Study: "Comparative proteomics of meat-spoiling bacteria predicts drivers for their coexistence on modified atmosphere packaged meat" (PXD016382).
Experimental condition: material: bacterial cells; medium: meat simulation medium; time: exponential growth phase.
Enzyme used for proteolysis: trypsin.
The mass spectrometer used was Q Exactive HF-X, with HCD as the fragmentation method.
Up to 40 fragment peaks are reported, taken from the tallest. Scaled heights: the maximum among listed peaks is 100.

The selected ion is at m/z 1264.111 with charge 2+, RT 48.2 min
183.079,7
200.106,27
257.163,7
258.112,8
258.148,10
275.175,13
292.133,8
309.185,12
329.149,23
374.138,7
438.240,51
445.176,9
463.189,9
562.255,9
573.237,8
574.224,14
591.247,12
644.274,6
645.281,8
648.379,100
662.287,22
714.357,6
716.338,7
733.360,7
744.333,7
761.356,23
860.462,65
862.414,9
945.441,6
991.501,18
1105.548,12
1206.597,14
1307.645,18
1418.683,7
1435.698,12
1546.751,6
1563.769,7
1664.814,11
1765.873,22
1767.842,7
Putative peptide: AQEFDAVTTQQTTNMPDPIYQK at M+1
Match probability: 90%
Calculated mass: 2525.1744 Da
Intensity explained: 91%
Cleavages seen: 16 of 21
Neutral mass: 2526.207 Da (M+1 peak)
Stretches of unproven order: A1-Q2, F4-D5, P16-D17, P18-I19, Q21-K22
Annotation: 275.175 -> y2, 438.240 -> y3, 648.379 -> y5, 860.462 -> y7, 991.501 -> y8, 1105.548 -> y9, 1206.597 -> y10, 1307.645 -> y11, 1435.698 -> y12, 1563.769 -> y13, 1664.814 -> y14, 1765.873 -> y15, 200.106 -> b2, 329.149 -> b3, 591.247 -> b5, 662.287 -> b6, 761.356 -> b7, 257.163 -> y2-H2O, 258.148 -> y2-NH3, 1418.683 -> y12-NH3, 1546.751 -> y13-NH3, 183.079 -> b2-NH3, 573.237 -> b5-H2O, 574.224 -> b5-NH3, 644.274 -> b6-H2O, 744.333 -> b7-NH3, 945.441 -> b9-H2O, 733.360 -> a7, 258.112 -> internal QE, 292.133 -> internal YQ, 463.189 -> internal EFDA, 714.357 -> internal PDPIYQ, 645.281 -> b6-H2O isotope